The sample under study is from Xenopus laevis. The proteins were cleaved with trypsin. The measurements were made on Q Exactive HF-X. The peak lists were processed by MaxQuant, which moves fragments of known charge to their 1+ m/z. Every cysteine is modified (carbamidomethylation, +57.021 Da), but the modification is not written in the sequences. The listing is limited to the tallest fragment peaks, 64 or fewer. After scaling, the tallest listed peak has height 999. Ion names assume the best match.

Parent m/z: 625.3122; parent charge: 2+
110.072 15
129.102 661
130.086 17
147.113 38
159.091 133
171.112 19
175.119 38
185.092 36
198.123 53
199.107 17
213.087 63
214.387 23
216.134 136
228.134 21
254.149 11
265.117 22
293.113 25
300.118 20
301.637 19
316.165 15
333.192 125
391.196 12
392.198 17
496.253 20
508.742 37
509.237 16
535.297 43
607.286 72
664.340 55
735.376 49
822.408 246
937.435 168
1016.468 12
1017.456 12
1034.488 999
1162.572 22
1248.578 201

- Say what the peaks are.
  175.119: y1 | 535.297: y4 | 664.340: y5 | 735.376: y6 | 822.408: y7 | 937.435: y8 | 1034.488: y9 | 1162.572: y10 | 216.134: b2 | 1016.468: y9-H2O | 1017.456: y9-NH3 | 508.742: y9-H2O 2+ | 509.237: y9-NH3 2+ | 198.123: b2-H2O | 199.107: b2-NH3 | 185.092: int. PD-CO | 213.087: int. PD | 300.118: int. PDS

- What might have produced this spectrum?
  SKPDSAENVFR
Posterior probability: 0.99

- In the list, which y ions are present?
  y1, y4, y5, y6, y7, y8, y9 and y10.